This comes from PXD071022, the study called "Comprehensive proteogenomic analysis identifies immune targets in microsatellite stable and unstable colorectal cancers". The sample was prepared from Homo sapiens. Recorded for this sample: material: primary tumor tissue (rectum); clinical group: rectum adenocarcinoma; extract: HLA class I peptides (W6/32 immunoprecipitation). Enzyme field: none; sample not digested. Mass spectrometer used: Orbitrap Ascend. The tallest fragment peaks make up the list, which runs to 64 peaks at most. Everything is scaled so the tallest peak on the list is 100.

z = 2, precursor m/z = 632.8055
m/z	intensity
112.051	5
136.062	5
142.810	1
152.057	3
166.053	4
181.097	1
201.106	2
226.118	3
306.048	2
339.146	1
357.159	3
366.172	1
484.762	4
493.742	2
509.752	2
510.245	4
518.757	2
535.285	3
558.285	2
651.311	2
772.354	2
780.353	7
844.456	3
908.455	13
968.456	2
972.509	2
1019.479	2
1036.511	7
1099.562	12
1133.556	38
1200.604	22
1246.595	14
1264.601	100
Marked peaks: y1 (166.05), y3 (366.17), y5 (651.31), y6 (780.35), y7 (908.46), y8 (1036.51), y8²⁺ (518.76), y9 (1133.56), b3 (357.16), b8²⁺ (493.74), b9 (1099.56), y7-CH4SO (844.46), y8-CH4SO (972.51), y8-NH3 (1019.48), y8-H2O²⁺ (509.75), y8-NH3²⁺ (510.25), y9-H2O²⁺ (558.29), b3-H2O (339.15), b8-H2O (968.46), a2 (201.11), precursor (1264.60)
Peptide: MPQKERESIM(+15.99)
Conf.: 99%
Also possible: -
Mods: oxidation on M10
Chemical formula: C51H89N15O18S2
Error: +1.0 ppm
Explained intensity: 76%
Backbone bonds with an ion: 8 of 9
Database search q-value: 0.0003
Protein's organism: Homo sapiens
Precursor neutral mass: 1263.596 Da
Order taken from the database: R6-E7